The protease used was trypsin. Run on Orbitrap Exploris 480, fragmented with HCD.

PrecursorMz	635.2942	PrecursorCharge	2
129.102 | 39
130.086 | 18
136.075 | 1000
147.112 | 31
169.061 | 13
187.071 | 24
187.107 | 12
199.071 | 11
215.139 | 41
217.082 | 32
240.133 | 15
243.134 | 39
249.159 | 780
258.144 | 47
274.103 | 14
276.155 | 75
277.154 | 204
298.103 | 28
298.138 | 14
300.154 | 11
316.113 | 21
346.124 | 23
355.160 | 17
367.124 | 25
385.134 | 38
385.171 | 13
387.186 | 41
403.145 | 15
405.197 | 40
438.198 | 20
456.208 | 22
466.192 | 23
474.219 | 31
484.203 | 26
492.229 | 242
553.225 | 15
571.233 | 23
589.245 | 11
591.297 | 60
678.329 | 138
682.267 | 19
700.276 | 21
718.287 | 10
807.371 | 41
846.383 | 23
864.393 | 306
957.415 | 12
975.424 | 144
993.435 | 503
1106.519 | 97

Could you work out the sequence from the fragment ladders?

Taking the precursor at m/z 635.2942 with its charge of 2+, we get a neutral mass of 1268.574 Da.

The y-ion series, read from the C-terminus, with a start of 19.018 (water plus a proton):
y1 147.112: +128.094 = K
y2 276.155: +129.043 = E
y3 405.197: +129.042 = E
y4 492.229: +87.032 = S
y5 591.297: +99.068 = V
y6 678.329: +87.032 = S
y7 807.371: +129.042 = E
y8 864.393: +57.022 = G
y9 993.435: +129.042 = E
y10 1106.519: +113.084 = L/I
From the end of the y ladder to the whole peptide (MH+): 163.06 = Y

The matched sequence, YLEGESVSEEK, has a theoretical mass of 1268.577 Da. The masses do not tell L from I, so that choice is not read from the ladders.

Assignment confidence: 99%
Fragment ions: 147.112 y1, 276.155 y2, 405.197 y3, 492.229 y4, 591.297 y5, 678.329 y6, 807.371 y7, 864.393 y8, 993.435 y9, 1106.519 y10, 277.154 b2, 129.102 y1-H2O, 130.086 y1-NH3, 258.144 y2-H2O, 387.186 y3-H2O, 474.219 y4-H2O, 846.383 y8-H2O, 975.424 y9-H2O, 249.159 a2, 169.061 internal EG-H2O, 187.071 internal EG, 187.107 internal SV, 199.071 internal ES-H2O, 215.139 internal LE-CO, 217.082 internal ES, 243.134 internal LE, 274.103 internal GES, 298.103 internal EGE-H2O, 300.154 internal LEG, 316.113 internal EGE, 346.124 internal SEE, 403.145 internal EGES, 136.075 Y immonium